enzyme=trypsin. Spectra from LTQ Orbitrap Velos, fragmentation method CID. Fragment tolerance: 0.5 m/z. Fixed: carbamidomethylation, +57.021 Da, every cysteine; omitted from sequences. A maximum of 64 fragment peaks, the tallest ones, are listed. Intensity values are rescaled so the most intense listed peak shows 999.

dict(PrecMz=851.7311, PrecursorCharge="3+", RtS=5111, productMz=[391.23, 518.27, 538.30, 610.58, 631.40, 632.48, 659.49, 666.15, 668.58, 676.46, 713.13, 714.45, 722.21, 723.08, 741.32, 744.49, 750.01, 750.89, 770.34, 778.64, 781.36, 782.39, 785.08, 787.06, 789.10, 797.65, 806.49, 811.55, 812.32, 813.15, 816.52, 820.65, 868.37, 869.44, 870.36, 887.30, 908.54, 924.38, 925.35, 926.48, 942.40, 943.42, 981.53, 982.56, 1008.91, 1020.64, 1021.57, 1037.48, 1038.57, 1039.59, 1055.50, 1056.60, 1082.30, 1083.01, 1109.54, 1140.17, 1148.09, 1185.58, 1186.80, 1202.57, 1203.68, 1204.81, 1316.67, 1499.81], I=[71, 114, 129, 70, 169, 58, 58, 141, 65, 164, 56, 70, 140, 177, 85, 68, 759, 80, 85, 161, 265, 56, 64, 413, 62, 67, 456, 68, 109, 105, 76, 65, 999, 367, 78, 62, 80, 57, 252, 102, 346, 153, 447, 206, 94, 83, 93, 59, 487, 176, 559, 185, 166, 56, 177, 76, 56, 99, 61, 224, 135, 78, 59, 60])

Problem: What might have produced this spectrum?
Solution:
1) LENQDDNLIFNQQISDQFDEK (confidence 0.99)

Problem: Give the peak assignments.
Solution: y3 (391.23), y4 (538.30), y11++ (676.46), b12++ (723.08), y12-NH3++ or y12-H2O++ (741.32), y12++ (750.01), y6 (781.36), y6 M+1 (782.39), b13++ (787.06), y13++ (806.49), b7-NH3 (812.32), y7 (868.37), y7 M+1 (869.44), b8-H2O (924.38), b8-NH3 (925.35), b8-NH3 M+1 (926.48), b8 (942.40), b8 M+1 (943.42), y8 (981.53), y8 M+1 (982.56), b17++ (1008.91), b9-H2O (1037.48), b9-NH3 (1038.57), b9-NH3 M+1 (1039.59), b9 (1055.50), b9 M+1 (1056.60), b18++ (1082.30), y9 (1109.54), b10-NH3 (1185.58), b10 (1202.57), b10 M+1 (1203.68), b11 (1316.67)

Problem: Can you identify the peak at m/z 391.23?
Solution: The m/z 391.23 peak is y3, meaning the last 3 residues (DEK), charge 1+.

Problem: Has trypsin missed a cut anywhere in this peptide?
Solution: Zero.

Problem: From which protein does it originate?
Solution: Uncharacterized protein (mhp487, Q600G8, Mesomycoplasma hyopneumoniae), residues 225 to 245.

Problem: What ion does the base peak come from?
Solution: The signal at m/z 868.37 is annotated y7: the last 7 residues (SDQFDEK), charge 1+.